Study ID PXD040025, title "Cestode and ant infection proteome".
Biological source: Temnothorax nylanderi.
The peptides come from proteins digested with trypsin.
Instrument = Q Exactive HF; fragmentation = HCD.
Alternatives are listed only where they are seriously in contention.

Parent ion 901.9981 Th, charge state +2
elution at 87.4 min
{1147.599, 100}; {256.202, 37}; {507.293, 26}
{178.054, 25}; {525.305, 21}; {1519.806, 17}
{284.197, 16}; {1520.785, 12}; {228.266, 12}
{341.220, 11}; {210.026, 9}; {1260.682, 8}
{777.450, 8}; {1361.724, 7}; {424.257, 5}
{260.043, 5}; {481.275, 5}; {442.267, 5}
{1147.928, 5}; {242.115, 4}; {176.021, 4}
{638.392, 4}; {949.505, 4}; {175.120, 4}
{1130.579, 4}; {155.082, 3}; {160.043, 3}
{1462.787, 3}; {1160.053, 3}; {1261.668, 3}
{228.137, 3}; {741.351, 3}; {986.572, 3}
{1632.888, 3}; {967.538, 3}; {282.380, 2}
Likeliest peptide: [Carbamidomethyl]-ILGTTIPTGDTSVTLTR
Chance of being right: 80%
Measured neutral mass: 1801.982 Da
Explained peaks:
175.12: y1
256.20: a2
284.20: b2
341.22: b3
424.26: b4-H2O
442.27: b4
525.31: b5-H2O
638.39: b6-H2O
777.45: y7
949.51: y9
1130.58: y11-NH3
1147.60: y11
1260.68: y12
1361.72: y13
1462.79: y14
1519.81: y15
1632.89: y16